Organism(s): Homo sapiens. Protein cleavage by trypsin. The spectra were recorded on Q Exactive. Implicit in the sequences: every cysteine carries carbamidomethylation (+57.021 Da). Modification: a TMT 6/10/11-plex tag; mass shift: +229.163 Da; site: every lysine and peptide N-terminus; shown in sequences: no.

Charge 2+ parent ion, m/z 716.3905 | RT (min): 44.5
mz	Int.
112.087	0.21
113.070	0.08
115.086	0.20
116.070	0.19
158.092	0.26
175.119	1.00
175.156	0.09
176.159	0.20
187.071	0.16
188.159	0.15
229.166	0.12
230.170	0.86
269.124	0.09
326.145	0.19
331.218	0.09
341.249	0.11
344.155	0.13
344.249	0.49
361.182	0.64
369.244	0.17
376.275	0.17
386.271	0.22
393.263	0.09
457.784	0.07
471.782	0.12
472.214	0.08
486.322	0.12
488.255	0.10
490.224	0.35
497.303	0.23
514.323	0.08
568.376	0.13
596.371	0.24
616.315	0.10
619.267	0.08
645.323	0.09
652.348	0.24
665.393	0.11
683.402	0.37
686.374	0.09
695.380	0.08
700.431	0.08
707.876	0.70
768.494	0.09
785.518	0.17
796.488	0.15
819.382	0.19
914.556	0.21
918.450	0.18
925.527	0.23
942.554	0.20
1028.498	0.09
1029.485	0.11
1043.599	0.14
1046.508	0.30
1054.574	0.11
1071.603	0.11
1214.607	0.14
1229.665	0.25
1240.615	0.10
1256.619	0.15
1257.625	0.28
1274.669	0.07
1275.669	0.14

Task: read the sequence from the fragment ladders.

A neutral mass of 1430.766 Da follows from the precursor at m/z 716.3905 with charge 2+.

With water plus a proton (19.018) as the starting point, the y ladder from the C-terminus reads:
y1 175.119: +156.101 = R
y? 361.182: +186.063 = a gap that fits W, or A + D, or E + G (order open)
y? 490.224: +129.042 = E
y? 619.267: +129.043 = E
y? 819.382: +200.115 = a gap that fits L/I + S, or T + V (order open)
y? 918.450: +99.068 = V
y? 1046.508: +128.058 = Q
Difference between MH+ and the last y ion: 385.27 = R with the terminal +229.16

b-ion ladder, read starting at the N-terminus, from a single proton (1.007):
b1 386.271: +385.264 = R with the terminal +229.16
b2 514.323: +128.052 = Q
b4 700.431: +186.108 = a gap that fits S + V (order open)
b6 942.554: +242.123 = a gap that fits E + L/I (order open)
b7 1071.603: +129.049 = E
Remainder from the last b ion to MH+ minus water: 342.16 = an unresolved gap

Between the cleavages of b 700.431 and y 819.382, by the precursor mass: 87.03 = S
Between the cleavages of b 700.431 and y 619.267, by the precursor mass: 113.08 = L/I

These steps get as far as RQVSLEE<186.063>R, leaving the gaps open. L stands for leucine or isoleucine, which have the same mass.

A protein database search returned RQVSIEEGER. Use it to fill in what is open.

Gap 186.063 -> GE (186.064)
Whole peptide: calculated 1430.768 Da, measured 1430.766.

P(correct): 0.99
Annotation: 112.09: imm(R-NH3), 158.09: y1-NH3, 175.12: y1, 187.07: EG internal, 230.17: tag ion, 344.16: y3-NH3, 361.18: y3, 386.27: b1, 471.78: b6++, 472.21: y4-H2O, 490.22: y4, 497.30: b2-NH3, 514.32: b2, 596.37: b3-NH3, 619.27: y5, 683.40: b4-NH3, 700.43: b4, 707.88: parent-NH3++, 796.49: b5-NH3, 819.38: y7, 914.56: a6, 918.45: y8, 925.53: b6-NH3, 942.55: b6, 1028.50: y9-H2O, 1029.49: y9-NH3, 1043.60: a7, 1046.51: y9, 1054.57: b7-NH3, 1071.60: b7